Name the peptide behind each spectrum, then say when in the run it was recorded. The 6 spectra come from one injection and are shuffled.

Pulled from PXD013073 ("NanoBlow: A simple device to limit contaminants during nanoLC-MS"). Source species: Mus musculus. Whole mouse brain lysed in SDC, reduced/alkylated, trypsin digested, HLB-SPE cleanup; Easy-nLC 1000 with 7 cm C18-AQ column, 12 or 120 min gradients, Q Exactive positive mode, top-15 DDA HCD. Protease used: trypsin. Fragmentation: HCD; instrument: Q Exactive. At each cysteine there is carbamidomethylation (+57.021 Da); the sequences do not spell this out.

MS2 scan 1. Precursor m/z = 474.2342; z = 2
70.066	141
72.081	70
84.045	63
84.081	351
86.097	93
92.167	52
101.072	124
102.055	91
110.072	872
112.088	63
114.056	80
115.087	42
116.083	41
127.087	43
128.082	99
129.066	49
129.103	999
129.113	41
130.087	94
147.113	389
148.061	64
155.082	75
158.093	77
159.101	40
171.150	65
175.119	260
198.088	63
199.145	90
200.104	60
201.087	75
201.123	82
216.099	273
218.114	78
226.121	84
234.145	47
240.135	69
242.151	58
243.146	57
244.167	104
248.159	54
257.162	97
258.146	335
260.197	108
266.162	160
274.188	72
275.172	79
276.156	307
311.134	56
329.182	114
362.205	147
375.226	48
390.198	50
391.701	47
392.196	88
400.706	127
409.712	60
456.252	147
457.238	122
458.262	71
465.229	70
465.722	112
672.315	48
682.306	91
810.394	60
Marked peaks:
m/z 148.06: y1 +E
m/z 276.16: y2 +K
m/z 390.20: y3 +N
m/z 682.31: y5 +YE
m/z 810.39: y6 +K
m/z 266.16: b2 +HK
m/z 672.32: b5 +YEN
m/z 400.71: b6^2 +K
m/z 258.15: y2-18
m/z 391.70: b6-18^2
m/z 392.20: b6-17^2
m/z 465.23: precursor-18^2
m/z 465.72: precursor-17^2
m/z 84.05: immonium E-18
m/z 84.08: immonium K-17
m/z 102.06: immonium E
m/z 110.07: immonium H
Best match: HKYENKE
Reliability: 99%
Alternatives: none
Retention time: 1.6 min

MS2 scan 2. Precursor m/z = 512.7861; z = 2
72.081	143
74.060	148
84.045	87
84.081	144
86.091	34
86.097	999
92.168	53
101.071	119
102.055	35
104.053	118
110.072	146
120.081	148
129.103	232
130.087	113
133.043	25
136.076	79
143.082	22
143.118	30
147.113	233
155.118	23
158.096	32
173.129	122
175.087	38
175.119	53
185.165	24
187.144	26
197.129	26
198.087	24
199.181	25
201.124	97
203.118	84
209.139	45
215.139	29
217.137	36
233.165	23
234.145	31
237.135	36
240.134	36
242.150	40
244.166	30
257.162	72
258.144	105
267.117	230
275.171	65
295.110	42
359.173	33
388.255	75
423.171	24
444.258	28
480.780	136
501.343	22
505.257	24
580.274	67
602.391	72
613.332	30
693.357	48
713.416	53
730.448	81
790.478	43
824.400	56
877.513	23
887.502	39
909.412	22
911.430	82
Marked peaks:
m/z 147.11: y1 +K
m/z 275.17: y2 +Q
m/z 388.26: y3 +I
m/z 501.34: y4 +L
m/z 602.39: y5 +T
m/z 730.45: y6 +Q
m/z 877.51: y7 +F
m/z 295.11: b2 +M[+15.9949]F
m/z 423.17: b3 +Q
m/z 129.10: y1-18
m/z 130.09: y1-17
m/z 257.16: y2-18
m/z 258.14: y2-17
m/z 713.42: y6-17
m/z 359.17: b3-64
m/z 267.12: a2
m/z 480.78: precursor-64^2
m/z 187.14: int. TL-28
m/z 197.13: int. TL-18
m/z 215.14: int. TL
m/z 242.15: int. IQ
m/z 74.06: immonium T
m/z 84.05: immonium Q-17
m/z 84.08: immonium K-17
m/z 86.10: immonium L/I
m/z 101.07: immonium Q
m/z 104.05: immonium M
m/z 120.08: immonium F
Best match: M[+15.9949]FQTLIQK
Reliability: 99%
Alternatives: none
Probable second peptide in the scan: LSMINTMSK/2 at m/z 512.76, with b2 201.12, y2 234.15, y5 580.27, y6 693.36, y7 824.40, y8 911.43
Retention time: 43.1 min

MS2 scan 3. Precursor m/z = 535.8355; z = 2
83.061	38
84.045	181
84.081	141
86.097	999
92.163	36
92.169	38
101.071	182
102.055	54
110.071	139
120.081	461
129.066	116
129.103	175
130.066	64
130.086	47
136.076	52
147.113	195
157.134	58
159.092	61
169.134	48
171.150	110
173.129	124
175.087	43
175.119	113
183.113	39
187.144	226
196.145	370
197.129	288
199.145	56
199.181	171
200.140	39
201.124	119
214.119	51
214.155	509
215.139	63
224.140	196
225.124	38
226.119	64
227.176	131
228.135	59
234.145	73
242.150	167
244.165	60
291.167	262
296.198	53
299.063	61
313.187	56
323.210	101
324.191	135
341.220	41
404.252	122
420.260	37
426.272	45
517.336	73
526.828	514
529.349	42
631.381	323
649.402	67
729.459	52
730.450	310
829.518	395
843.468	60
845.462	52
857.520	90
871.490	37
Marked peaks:
m/z 147.11: y1 +K
m/z 234.15: y2 +S
m/z 291.17: y3 +G
m/z 404.25: y4 +L
m/z 517.34: y5 +L
m/z 631.38: y6 +N
m/z 730.45: y7 +V
m/z 829.52: y8 +V
m/z 242.15: b2 +QI
m/z 341.22: b3 +V
m/z 129.10: y1-18
m/z 130.09: y1-17
m/z 224.14: b2-18
m/z 225.12: b2-17
m/z 323.21: b3-18
m/z 324.19: b3-17
m/z 649.40: b6-18
m/z 101.07: a1
m/z 214.16: a2
m/z 526.83: precursor-18^2
m/z 171.15: int. VV-28
m/z 199.15: int. VV
m/z 199.18: int. LL-28
m/z 200.14: int. NL-28
m/z 214.12: int. VN
m/z 227.18: int. LL
m/z 228.14: int. NL
m/z 313.19: int. VVN
m/z 426.27: int. IVVN
m/z 84.05: immonium Q-17
m/z 84.08: immonium K-17
m/z 86.10: immonium L/I
Best match: QIVVNLLGSK
Reliability: 99%
Alternatives: none
Retention time: 64.2 min

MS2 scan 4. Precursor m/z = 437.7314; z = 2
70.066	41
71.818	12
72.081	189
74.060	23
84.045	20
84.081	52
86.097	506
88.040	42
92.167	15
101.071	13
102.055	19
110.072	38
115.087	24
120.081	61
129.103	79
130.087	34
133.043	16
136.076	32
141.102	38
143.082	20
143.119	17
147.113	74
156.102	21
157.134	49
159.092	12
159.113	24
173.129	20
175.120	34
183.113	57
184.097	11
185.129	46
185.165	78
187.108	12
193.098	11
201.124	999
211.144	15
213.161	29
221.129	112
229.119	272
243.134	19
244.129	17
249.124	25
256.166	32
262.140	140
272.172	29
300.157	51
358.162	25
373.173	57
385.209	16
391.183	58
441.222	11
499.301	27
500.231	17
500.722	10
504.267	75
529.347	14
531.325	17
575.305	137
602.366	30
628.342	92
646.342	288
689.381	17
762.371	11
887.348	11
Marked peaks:
m/z 147.11: y1 +K
m/z 262.14: y2 +D
m/z 391.18: y3 +E
m/z 504.27: y4 +L
m/z 575.31: y5 +A
m/z 646.34: y6 +A
m/z 229.12: b2 +DL
m/z 300.16: b3 +A
m/z 129.10: y1-18
m/z 130.09: y1-17
m/z 244.13: y2-18
m/z 373.17: y3-18
m/z 88.04: a1
m/z 201.12: a2
m/z 115.09: int. AA-28
m/z 143.08: int. AA
m/z 157.13: int. LA-28
m/z 185.13: int. LA
m/z 243.13: int. LE
m/z 256.17: int. LAA
m/z 358.16: int. LED
m/z 385.21: int. AALE
m/z 84.05: immonium E-18
m/z 84.08: immonium K-17
m/z 86.10: immonium L/I
m/z 102.06: immonium E
Best match: DLAALEDK
Reliability: 99%
Alternatives: none
Retention time: 37.3 min

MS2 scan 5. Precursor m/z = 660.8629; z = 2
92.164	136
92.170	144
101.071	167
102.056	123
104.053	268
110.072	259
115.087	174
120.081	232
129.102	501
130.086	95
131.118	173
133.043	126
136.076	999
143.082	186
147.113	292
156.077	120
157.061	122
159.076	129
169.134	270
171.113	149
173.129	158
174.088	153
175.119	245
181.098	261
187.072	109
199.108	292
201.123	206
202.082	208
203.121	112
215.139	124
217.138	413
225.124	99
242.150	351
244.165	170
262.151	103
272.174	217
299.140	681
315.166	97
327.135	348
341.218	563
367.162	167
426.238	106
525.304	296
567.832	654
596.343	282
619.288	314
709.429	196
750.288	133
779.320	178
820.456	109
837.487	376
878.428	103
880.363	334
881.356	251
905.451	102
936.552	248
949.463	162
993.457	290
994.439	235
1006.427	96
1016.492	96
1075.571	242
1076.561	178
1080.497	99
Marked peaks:
m/z 147.11: y1 +K
m/z 244.17: y2 +P
m/z 341.22: y3 +P
m/z 525.30: y5 +PS
m/z 596.34: y6 +A
m/z 709.43: y7 +L
m/z 837.49: y8 +Q
m/z 936.55: y9 +V
m/z 567.83: y11^2 +PT
m/z 187.07: b2 +AD
m/z 129.10: y1-18
m/z 130.09: y1-17
m/z 820.46: y8-17
m/z 367.16: b4-18
m/z 159.08: a2
m/z 426.24: int. PTVQ
m/z 101.07: immonium Q
Best match: ADPTVQLAPSPPK
Reliability: 99%
Alternatives: none
Retention time: 47.6 min

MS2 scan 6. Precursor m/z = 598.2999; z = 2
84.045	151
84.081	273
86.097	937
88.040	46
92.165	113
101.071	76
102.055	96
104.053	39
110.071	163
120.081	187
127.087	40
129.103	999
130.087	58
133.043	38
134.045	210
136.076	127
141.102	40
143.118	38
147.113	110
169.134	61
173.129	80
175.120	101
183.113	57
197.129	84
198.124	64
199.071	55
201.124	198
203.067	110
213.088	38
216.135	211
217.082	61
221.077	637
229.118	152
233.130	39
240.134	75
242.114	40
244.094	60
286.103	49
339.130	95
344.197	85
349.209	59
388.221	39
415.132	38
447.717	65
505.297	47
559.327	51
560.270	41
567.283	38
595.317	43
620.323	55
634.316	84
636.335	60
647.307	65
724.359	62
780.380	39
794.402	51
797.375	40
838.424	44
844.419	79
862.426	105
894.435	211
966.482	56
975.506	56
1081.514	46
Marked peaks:
m/z 134.05: y1 +D
m/z 221.08: y2 +S
m/z 216.14: b2 +SK
m/z 559.33: b5 +PVF
m/z 862.43: b8 +SES
m/z 975.51: b9 +L
m/z 203.07: y2-18
m/z 198.12: b2-18
m/z 844.42: b8-18
m/z 344.20: int. PVF
m/z 560.27: int. PVFSE
m/z 647.31: int. PVFSES
m/z 84.05: immonium E-18
m/z 84.08: immonium K-17
m/z 86.10: immonium L/I
m/z 88.04: immonium D
m/z 102.06: immonium E
m/z 120.08: immonium F
Best match: SKPVFSESLSD
Reliability: 99%
Alternatives: none
Retention time: 43.5 min